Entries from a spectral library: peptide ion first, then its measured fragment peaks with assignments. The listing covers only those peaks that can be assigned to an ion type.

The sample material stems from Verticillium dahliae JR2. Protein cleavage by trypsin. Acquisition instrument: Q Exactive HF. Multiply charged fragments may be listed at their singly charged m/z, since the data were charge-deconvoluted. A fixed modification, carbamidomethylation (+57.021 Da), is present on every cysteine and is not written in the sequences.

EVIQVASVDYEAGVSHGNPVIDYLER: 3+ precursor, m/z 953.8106
BEGIN PEAKS
(200.140 39) "int. QV-28"
(201.124 192) "a2"
(211.108 47) "b2-18"
(228.135 41) "int. QV"
(229.119 271) "b2"
(242.150 291) "int. IQ"
(299.172 26) "int. QVA"
(304.160 25) "y2"
(324.191 121) "b3-18"
(328.187 28) "int. VID"
(341.219 106) "int. VIQ"
(342.201 74) "b3"
(357.176 33) "int. EAGV"
(417.246 24) "y3"
(452.250 99) "b4-18"
(470.262 142) "b4"
(551.320 50) "b5-18"
(569.328 73) "b5"
(580.310 253) "y4"
(695.336 105) "y5"
(808.423 69) "y6"
(878.437 36) "y16^2"
(1004.542 245) "y8"
(1118.587 43) "y9"
(1137.038 22) "y21-18^2"
(1175.606 240) "y10"
(1186.584 25) "y22-18^2"
(1312.663 178) "y11"
(1316.149 35) "y24^2"
(1399.696 356) "y12"
(1555.790 81) "y14"
(1626.824 285) "y15"
(1918.935 286) "y17"
(2033.959 315) "y18"
(2133.029 175) "y19"
(2220.058 485) "y20"
(2291.094 999) "y21"
(2373.135 38) "y22-17"
(2390.161 526) "y22"
(2500.202 74) "y23-18"
(2501.197 228) "y23-17"
(2518.221 154) "y23"
END PEAKS
Est. probability: 0.99

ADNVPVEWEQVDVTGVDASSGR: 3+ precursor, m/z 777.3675
BEGIN PEAKS
(169.134 129) "int. VP-28"
(175.119 56) "y1"
(186.124 104) "int. NV-28"
(187.071 110) "b2"
(187.109 53) "int. VD-28"
(197.129 114) "int. VP"
(214.118 36) "int. NV"
(215.103 39) "int. VD"
(230.079 61) "int. DN"
(240.098 64) "int. EQ-18"
(258.108 66) "int. EQ"
(273.120 50) "a3"
(283.103 40) "b3-18"
(301.115 645) "b3"
(319.171 73) "y3"
(326.171 255) "int. PVE"
(343.160 34) "int. QVD"
(372.188 474) "a4"
(400.183 308) "b4"
(406.203 171) "y4"
(444.191 61) "int. WEQ"
(477.242 463) "y5"
(512.250 128) "int. PVEW"
(592.270 618) "y6"
(596.300 54) "b6"
(641.290 153) "int. PVEWE"
(691.337 234) "y7"
(725.346 103) "b7"
(748.360 903) "y8"
(769.352 229) "int. PVEWEQ"
(849.406 999) "y9"
(911.428 79) "b8"
(948.475 238) "y10"
(965.956 50) "y18^2"
(1040.476 32) "b9"
(1063.501 585) "y11"
(1162.570 201) "y12"
(1168.527 36) "b10"
(1290.638 66) "y13"
(1382.613 41) "b12"
END PEAKS
Est. probability: 0.99

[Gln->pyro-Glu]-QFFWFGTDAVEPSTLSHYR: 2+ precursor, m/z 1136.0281
BEGIN PEAKS
(159.092 588) "immonium W"
(175.119 42) "y1"
(306.161 75) "int. FW-28"
(334.155 159) "int. FW"
(338.182 63) "y2"
(345.140 26) "int. GTDA"
(378.185 21) "a3"
(391.175 18) "int. WFG"
(406.177 101) "b3"
(421.171 62) "int. FGTD"
(475.242 49) "y3"
(536.266 13) "y9-18^2"
(562.275 127) "y4"
(564.261 290) "a4"
(592.256 626) "b4"
(675.360 42) "y5"
(711.328 21) "a5"
(739.324 147) "b5"
(776.404 23) "y6"
(796.346 79) "b6"
(840.406 21) "y15^2"
(863.435 37) "y7"
(897.393 30) "b7"
(942.482 21) "y8-18"
(943.467 45) "y8-17"
(960.490 999) "y8"
(994.407 37) "b8-18"
(1012.423 17) "b8"
(1065.443 35) "b9-18"
(1071.520 57) "y9-18"
(1083.464 33) "b9"
(1089.533 539) "y9"
(1188.601 246) "y10"
(1259.637 270) "y11"
(1374.665 192) "y12"
(1475.713 107) "y13"
(1514.722 84) "y14-18"
(1532.733 562) "y14"
(1661.796 35) "y15-18"
(1662.779 18) "y15-17"
(1679.798 245) "y15"
(1847.857 24) "y16-18"
(1865.881 31) "y16"
END PEAKS
Est. probability: 0.99

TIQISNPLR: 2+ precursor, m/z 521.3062
BEGIN PEAKS
(84.045 106) "immonium Q-17"
(86.097 332) "immonium L/I"
(101.072 207) "immonium Q"
(158.092 31) "y1-17"
(173.128 27) "int. IS-28"
(175.119 142) "y1"
(187.144 999) "a2"
(197.129 80) "b2-18"
(201.123 26) "int. IS"
(202.082 29) "int. SN"
(214.155 79) "int. IQ-28"
(215.139 177) "b2"
(242.149 50) "int. IQ"
(343.198 108) "b3"
(368.230 54) "y3-17"
(385.256 155) "y3"
(499.297 59) "y4"
(586.331 330) "y5"
(699.415 313) "y6"
(809.463 228) "y7-18"
(810.448 82) "y7-17"
(827.474 518) "y7"
END PEAKS
Est. probability: 0.99